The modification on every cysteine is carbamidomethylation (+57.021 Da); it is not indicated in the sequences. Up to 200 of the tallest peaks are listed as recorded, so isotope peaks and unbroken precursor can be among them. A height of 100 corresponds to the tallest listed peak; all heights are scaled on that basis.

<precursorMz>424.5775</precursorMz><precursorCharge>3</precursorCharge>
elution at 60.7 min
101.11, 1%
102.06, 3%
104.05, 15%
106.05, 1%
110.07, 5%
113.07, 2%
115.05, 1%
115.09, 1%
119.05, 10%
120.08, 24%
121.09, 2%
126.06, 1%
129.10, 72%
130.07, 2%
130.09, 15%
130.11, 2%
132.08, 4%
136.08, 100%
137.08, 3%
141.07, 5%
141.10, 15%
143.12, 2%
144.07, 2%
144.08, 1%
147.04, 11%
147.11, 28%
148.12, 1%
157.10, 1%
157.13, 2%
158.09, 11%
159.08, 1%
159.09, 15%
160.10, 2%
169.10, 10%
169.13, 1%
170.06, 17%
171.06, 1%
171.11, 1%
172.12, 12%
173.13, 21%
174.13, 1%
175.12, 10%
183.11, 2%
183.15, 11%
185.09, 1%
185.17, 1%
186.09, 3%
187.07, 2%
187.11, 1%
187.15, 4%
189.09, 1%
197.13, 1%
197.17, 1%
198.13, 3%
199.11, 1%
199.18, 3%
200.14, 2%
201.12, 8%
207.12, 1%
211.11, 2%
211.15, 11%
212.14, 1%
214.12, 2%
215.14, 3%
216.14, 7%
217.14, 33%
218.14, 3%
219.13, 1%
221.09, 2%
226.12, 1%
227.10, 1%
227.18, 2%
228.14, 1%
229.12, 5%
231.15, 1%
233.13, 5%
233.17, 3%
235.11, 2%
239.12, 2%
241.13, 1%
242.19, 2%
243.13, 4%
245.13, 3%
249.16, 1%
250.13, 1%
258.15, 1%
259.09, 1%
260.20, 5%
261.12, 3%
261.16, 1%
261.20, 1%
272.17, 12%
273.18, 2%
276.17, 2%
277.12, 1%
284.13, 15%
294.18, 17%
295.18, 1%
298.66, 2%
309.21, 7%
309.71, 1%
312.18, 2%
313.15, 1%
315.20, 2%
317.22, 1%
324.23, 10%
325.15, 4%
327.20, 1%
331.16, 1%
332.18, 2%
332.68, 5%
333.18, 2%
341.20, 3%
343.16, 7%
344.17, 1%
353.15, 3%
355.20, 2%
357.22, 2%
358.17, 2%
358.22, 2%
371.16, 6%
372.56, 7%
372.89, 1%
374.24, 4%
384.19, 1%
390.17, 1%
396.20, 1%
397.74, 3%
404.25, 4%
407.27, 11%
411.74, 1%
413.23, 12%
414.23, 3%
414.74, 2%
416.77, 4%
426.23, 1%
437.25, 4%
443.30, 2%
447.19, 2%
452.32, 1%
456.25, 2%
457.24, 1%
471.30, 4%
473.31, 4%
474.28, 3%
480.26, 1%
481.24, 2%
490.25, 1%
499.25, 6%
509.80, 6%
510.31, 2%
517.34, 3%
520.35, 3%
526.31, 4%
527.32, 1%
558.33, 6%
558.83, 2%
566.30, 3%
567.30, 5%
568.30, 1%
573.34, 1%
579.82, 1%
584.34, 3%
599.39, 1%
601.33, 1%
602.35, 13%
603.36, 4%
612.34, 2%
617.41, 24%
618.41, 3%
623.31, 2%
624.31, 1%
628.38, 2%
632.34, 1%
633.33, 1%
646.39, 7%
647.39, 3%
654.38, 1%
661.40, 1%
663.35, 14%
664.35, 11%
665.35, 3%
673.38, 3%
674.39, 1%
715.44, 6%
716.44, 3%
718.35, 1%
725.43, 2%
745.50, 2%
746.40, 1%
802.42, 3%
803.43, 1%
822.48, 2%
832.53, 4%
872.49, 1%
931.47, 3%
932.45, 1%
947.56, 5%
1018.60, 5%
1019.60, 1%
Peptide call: LKVEEFITHR
Certainty: strong, 90%
Modifications: none | Molecular formula: C58H94N16O16 | Mass error: +5.7 ppm | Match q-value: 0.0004 | Source protein: S-(hydroxymethyl)glutathione dehydrogenase (FDH3, A0A1D8PU61) | Location: 346-355 | Taxon: Candida albicans | Observed mass: 1270.711 Da | Stretches of unproven order: none
Peak identities: 101.11: K immonium; 102.06: E immonium; 110.07: H immonium; 120.08: F immonium; 121.09: F immonium iso1; 158.09: y1-NH3+; 175.12: y1+; 207.12: y3++; 242.19: b2+; 312.18: y2+; 324.23: b3-NH3+; 396.20: y3-NH3+; 413.23: y3+; 414.23: y3+ iso1; 457.24: y7-H2O++; 526.31: y4+; 527.32: y4+ iso1; 579.82: y9++; 673.38: y5+; 674.39: y5+ iso1; 802.42: y6+; 803.43: y6+ iso1; 931.47: y7+
Looks chimeric with: MIEVNIK [z=2] - 147.11: y1+; 245.13: b2+; 260.20: y2+; 374.24: y3+; 473.31: y4+; 602.35: y5+; 715.44: y6+

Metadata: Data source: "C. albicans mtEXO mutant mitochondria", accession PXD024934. Source species: Candida albicans. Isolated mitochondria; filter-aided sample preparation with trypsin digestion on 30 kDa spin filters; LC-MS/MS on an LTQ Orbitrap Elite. The digest was prepared with trypsin. Fragmentation: HCD; instrument: LTQ Orbitrap Elite.